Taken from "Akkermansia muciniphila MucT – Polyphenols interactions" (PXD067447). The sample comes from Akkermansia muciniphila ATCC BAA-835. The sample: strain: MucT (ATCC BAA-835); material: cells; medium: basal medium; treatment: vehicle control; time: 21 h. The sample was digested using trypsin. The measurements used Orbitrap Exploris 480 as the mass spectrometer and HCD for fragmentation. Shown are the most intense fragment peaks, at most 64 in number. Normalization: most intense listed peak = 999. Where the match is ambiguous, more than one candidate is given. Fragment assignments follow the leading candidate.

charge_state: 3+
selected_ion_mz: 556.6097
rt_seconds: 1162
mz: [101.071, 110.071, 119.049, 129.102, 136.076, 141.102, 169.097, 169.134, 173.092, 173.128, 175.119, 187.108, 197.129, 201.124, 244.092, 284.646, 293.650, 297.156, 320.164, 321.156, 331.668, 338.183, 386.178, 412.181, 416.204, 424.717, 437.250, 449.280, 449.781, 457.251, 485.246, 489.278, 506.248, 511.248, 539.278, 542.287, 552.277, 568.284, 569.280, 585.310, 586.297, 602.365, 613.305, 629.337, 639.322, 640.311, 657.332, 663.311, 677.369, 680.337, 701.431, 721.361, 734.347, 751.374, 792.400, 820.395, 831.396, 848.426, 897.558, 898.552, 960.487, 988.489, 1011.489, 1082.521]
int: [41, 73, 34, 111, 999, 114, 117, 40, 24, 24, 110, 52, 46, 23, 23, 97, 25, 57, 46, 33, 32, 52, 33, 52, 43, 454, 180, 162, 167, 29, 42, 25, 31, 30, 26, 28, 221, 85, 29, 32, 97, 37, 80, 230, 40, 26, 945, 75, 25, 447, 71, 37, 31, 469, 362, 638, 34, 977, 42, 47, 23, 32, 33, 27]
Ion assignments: y1 +R = 175.119, y2 +Y = 338.183, y3 +V = 437.250, y4 +D = 552.277, y5 +Q = 680.337, y6 +A = 751.374, y7 +P = 848.426, y7++ = 424.717, y8 +Y = 1011.489, y8++ = 506.248, y9 +A = 1082.521, b3 +DRN = 386.178, b4 +V = 485.246, b5 +T = 586.297, b5++ = 293.650, b6 +A = 657.332, b7 +Y = 820.395, b9 +PA = 988.489, y2-NH3 = 321.156, y5-NH3 = 663.311, y5-H2O++ = 331.668, y6-NH3 = 734.347, y7-NH3 = 831.396, y7-NH3++ = 416.204, b5-H2O = 568.284, b5-H2O++ = 284.646, b6-H2O = 639.322, b6-NH3 = 640.311, b6-H2O++ = 320.164, a4 = 457.251, a6 = 629.337, a7 = 792.400, a9 = 960.487, PA-CO internal = 141.102, PA internal = 169.097, TA internal = 173.092, VT-CO internal = 173.128, VT internal = 201.124, QD internal = 244.092, PAQ internal = 297.156, PAQD internal = 412.181, PAQDV internal = 511.248, imm. Q = 101.071, imm. Y = 136.076
First choice: DRNVTAYPAQDVYR (confidence 0.99)
Calculated mass: 1666.8063 Da
Mass error: +0.6 ppm
Backbone bonds with an ion: 11 of 13
Species: Akkermansia muciniphila
Residues the ladder does not order: D1-N3